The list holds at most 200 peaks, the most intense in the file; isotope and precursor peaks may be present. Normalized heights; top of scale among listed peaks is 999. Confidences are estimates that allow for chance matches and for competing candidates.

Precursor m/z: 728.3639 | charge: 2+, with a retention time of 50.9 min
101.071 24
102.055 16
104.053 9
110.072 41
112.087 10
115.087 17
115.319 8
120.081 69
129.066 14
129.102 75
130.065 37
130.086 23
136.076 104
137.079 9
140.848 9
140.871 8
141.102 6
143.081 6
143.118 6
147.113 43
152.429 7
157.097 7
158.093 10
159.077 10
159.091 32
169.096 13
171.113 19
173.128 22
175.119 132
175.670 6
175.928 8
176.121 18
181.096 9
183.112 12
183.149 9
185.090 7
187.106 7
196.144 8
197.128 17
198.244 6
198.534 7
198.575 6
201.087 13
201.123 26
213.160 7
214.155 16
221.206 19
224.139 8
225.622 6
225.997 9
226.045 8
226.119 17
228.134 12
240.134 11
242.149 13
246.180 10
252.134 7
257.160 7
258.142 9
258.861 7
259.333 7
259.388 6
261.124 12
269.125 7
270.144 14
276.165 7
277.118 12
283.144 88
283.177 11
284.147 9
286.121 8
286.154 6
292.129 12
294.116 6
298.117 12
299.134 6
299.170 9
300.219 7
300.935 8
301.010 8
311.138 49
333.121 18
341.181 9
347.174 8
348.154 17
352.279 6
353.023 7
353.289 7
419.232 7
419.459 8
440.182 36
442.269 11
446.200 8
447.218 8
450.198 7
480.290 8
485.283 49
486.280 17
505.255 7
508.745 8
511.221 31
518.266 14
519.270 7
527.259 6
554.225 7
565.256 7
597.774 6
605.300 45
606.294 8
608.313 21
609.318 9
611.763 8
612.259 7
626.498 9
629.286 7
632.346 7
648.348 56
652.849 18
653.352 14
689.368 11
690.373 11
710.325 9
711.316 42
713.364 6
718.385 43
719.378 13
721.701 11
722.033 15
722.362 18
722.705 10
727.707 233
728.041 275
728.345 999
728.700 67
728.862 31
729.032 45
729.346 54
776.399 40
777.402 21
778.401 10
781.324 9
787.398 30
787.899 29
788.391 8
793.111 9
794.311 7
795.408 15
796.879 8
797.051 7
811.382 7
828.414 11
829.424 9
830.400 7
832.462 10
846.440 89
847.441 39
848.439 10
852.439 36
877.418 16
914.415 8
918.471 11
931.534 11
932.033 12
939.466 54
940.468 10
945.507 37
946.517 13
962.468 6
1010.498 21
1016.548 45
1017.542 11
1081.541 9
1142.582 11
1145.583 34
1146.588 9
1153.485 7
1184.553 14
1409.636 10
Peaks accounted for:
175.12 y1 +R
518.27 y4 +SQQ
605.30 y5 +S
718.39 y6 +L
846.44 y7 +Q
945.51 y8 +V
1016.55 y9 +A
1145.58 y10 +E
311.14 b2 +YF
440.18 b3 +E
511.22 b4 +A
158.09 y1-NH3
286.15 y2-NH3
283.14 a2
299.17 internal AVQ
348.15 internal FEA
101.07 imm. Q
102.06 imm. E
112.09 imm. R-NH3
120.08 imm. F
136.08 imm. Y
137.08 imm. Y M+1
176.12 y1 M+1
284.15 a2 M+1
519.27 y4 M+1
847.44 y7 M+1
848.44 y7 M+2
946.52 y8 M+1
1146.59 y10 M+1
ID: YFEAVQLSSQQR (confidence 0.99)
Modified residues: none
Mass error: -1.5 ppm
Bond coverage: 8 of 11
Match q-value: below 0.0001
Taxon: Homo sapiens
Order taken from the database: Y1-F2, S9-Q11

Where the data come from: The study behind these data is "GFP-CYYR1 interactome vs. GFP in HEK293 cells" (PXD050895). Organism of origin: Homo sapiens. Peptides were produced with trypsin as the protease. Instrument = Q Exactive HF-X; fragmentation = HCD.